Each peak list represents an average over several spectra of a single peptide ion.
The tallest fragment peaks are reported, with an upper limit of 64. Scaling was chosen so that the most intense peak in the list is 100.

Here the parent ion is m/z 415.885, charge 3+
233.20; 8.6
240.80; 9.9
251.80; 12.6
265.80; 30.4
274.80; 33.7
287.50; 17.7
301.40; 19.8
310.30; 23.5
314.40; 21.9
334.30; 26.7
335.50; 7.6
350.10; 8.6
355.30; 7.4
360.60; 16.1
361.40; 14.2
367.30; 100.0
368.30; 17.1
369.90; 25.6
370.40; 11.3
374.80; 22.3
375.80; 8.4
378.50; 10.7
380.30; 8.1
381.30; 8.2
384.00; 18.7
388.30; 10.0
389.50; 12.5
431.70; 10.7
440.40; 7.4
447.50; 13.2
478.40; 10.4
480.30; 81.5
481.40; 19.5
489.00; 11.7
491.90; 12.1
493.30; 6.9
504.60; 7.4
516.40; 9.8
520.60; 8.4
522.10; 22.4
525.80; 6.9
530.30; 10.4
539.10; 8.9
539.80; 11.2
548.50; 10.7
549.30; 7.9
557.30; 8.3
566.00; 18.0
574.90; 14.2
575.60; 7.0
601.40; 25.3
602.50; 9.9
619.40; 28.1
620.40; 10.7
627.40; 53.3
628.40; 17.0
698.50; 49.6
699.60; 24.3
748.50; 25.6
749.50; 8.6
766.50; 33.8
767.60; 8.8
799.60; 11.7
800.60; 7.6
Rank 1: THIQFPSM(+15.99)LR, probability 95%
Chemical formula: C55H88N16O15S; Theoretical neutral mass: 1244.6336 Da; Backbone bonds with an ion: 3 of 9; Stretches of unproven order: T1-H2, I3-Q4, P6-R10
Peak identities: 240.80: b4++; 310.30: y5++; 314.40: b5++; 384.00: y6++; 480.30: b4; 481.40: b4 13C; 504.60: y8++; 619.40: y5; 620.40: y5 13C; 627.40: b5; 628.40: b5 13C; 766.50: y6; 767.60: y6 13C

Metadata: Species: Schizosaccharomyces pombe. Fragmented by CID. Fragment m/z values are accurate only to about 0.5.